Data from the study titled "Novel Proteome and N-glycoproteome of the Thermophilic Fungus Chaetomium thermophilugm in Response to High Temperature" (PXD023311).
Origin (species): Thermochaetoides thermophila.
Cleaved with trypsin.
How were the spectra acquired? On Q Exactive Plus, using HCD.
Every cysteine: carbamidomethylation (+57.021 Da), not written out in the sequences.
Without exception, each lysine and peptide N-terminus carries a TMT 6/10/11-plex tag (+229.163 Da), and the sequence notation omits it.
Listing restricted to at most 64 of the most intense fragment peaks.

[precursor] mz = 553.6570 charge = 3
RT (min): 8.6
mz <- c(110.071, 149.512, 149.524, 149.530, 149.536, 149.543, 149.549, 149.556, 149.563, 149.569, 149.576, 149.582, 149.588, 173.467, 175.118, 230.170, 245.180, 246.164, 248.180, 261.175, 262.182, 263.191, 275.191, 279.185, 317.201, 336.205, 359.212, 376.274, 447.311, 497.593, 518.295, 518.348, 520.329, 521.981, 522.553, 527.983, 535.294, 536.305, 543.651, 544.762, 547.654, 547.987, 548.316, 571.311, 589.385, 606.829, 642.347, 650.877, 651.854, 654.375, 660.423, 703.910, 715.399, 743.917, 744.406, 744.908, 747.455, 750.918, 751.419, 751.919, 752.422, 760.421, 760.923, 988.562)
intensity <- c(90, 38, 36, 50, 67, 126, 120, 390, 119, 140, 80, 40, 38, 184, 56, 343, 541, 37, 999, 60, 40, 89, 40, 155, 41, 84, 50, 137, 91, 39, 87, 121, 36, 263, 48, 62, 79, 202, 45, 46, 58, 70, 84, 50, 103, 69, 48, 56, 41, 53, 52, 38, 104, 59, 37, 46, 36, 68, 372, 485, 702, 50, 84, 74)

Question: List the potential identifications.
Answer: EVGRPGSSAAAAK
Estimated probability: 0.99

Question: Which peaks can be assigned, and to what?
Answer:
cleaved tag	230.170
y1	376.274
y3	518.348
y4	589.385
y2	447.311
b4++	336.205
y9	988.562
precursor-H2O+++ M+1	547.987
b11++	606.829
precursor-H2O+++	547.654
y12++	650.877
b4-NH3	654.375
y5	660.423
b10++	571.311
b1	359.212
b12++	642.347
y6	747.455

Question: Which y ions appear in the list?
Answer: y1, y2, y3, y4, y5, y6, y9 and y12.